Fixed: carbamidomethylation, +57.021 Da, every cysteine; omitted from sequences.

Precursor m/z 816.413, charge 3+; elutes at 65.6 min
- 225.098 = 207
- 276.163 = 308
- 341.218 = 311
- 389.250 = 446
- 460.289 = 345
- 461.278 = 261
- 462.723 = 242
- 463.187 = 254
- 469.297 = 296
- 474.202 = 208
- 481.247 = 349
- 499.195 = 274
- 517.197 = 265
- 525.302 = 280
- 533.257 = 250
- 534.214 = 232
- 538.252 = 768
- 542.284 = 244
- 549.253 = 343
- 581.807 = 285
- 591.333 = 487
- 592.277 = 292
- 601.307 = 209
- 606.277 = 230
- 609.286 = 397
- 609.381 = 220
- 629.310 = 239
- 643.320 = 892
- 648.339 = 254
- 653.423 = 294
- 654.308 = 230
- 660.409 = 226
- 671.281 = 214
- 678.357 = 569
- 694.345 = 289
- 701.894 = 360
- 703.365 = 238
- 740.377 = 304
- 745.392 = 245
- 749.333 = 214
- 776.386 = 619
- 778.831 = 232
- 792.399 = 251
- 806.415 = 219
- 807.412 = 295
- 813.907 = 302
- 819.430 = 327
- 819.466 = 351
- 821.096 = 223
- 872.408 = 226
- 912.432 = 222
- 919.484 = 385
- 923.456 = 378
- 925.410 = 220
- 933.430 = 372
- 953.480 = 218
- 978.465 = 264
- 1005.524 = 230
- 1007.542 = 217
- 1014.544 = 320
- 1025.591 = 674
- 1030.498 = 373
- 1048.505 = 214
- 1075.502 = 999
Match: AYLDSESVIAIPLPSDAVGETGSR
P(correct): 0.90
Mods: none | Elemental formula: C106H171N27O39 | Intensity explained: 20% | Measured neutral mass: 2446.217 Da | Order not shown by the fragments: A1-I9, A10-I11, P12-L13, P14-D16, A17-V18, E20-R24
Ions assigned:
ion	m/z
y11	1075.502
y13++	643.320
y11++	538.252
y8	776.386
y5	549.253
b9	978.465
y6	606.277

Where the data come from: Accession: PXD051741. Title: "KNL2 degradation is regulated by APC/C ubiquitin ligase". Taxonomy: Arabidopsis thaliana. Conditions of this sample: extract: IgG bead affinity purification, in-gel tryptic digest. Protease used: trypsin. The spectra were recorded on maXis.